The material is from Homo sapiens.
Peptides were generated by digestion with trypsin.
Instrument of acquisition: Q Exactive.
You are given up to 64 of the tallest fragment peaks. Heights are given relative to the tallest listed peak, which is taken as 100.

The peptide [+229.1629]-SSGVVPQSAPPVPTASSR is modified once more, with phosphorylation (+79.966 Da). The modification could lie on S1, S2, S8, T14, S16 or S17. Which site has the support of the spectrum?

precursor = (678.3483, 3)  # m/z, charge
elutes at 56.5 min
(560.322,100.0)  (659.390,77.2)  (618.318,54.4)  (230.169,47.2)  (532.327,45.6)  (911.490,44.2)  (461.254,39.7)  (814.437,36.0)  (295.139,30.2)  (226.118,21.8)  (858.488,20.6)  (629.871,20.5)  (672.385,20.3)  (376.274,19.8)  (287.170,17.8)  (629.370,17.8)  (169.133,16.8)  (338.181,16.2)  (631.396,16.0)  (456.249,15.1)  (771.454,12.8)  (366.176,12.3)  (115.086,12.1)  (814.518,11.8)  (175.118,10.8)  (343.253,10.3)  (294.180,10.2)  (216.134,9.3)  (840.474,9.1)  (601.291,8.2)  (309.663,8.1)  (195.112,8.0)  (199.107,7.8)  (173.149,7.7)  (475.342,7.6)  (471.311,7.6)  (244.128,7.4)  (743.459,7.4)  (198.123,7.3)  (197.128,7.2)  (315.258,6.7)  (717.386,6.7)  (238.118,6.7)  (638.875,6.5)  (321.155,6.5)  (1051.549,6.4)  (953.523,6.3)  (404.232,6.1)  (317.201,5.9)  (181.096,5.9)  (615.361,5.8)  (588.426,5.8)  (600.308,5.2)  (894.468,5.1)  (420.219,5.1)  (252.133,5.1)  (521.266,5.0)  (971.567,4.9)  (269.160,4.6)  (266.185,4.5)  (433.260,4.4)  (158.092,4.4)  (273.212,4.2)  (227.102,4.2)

S8 fits b3 at 461.254, b4 at 560.322 and b5 at 659.390; the alternative, S2, fails to. Fits S8, not T14: y6 at 618.318, y8 at 814.437 and y9 at 911.490. When tested against b3 at 461.254, b4 at 560.322 and b5 at 659.390, the placement at S8 holds and the placement at S1 does not. So it is S8: [+229.1629]-SSGVVPQS[+79.9663]APPVPTASSR.

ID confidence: 99%
Labelled peaks: y1-NH3 = 158.092; internal VP-CO = 169.133; y1 = 175.118; internal PT-H2O = 181.096; internal PP = 195.112; internal VP = 197.128; internal PQ-CO = 198.123; internal PT = 199.107; internal PQ = 226.118; tag ion = 230.169; internal SGV = 244.128; y5-H2O 2+ = 252.133; internal PPV = 294.180; y6 2+ = 309.663; b1 = 317.201; b2 = 404.232; y4 = 420.219; a3 = 433.260; y9 2+ = 456.249; b3 = 461.254; y5 = 521.266; a4 = 532.327; b4 = 560.322; y6-H2O = 600.308; y6-NH3 = 601.291; y6 = 618.318; a5 = 631.396; b5 = 659.390; y7 = 717.386; y8 = 814.437; y9-NH3 = 894.468; y9 = 911.490; b8-H3PO4 = 953.523; y11-H3PO4 = 1051.549